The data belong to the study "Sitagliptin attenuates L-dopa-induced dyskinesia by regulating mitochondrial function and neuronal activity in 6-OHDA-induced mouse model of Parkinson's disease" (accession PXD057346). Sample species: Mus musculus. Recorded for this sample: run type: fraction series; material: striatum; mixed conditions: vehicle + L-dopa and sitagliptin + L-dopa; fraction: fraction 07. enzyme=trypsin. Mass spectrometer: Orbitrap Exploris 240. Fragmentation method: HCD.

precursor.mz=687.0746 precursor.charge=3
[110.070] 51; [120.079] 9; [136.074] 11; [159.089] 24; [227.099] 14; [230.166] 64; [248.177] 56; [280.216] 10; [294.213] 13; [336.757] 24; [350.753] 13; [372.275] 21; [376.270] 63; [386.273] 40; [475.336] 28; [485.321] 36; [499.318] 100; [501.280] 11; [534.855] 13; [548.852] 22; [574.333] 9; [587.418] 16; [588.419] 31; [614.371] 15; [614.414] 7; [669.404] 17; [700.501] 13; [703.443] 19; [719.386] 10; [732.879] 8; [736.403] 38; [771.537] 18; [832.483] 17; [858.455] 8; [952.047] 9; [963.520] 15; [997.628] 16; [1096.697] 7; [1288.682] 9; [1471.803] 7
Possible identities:
1. [TMT6plex]-K[TMT6plex]LAPEVMEDLVK[TMT6plex] (confidence 0.99)
Formula: C85[13C]12H166N17[15N]3O25S; Monoisotopic mass: 2058.2367 Da; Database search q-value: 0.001; Protein match: Visinin-like protein 1 (Vsnl1, P62761); Location: 7-18; Protein's organism: Mus musculus
Annotated peaks:
  227.099 int(PE)
  230.166 whole tag
  294.213 b(1)++
  350.753 b(2)++
  376.270 y(1)
  386.273 b(3)++
  475.336 y(2)
  499.318 b(5)++
  548.852 b(6)++
  587.418 b(1)
  588.419 y(3)
  614.371 b(7)++
  700.501 b(2)
  703.443 y(4)
  736.403 b(9)++
  771.537 b(3)
  832.483 y(5)
  963.520 y(6)
  997.628 b(5)
  1096.697 b(6)
  1288.682 y(9)
  1471.803 b(9)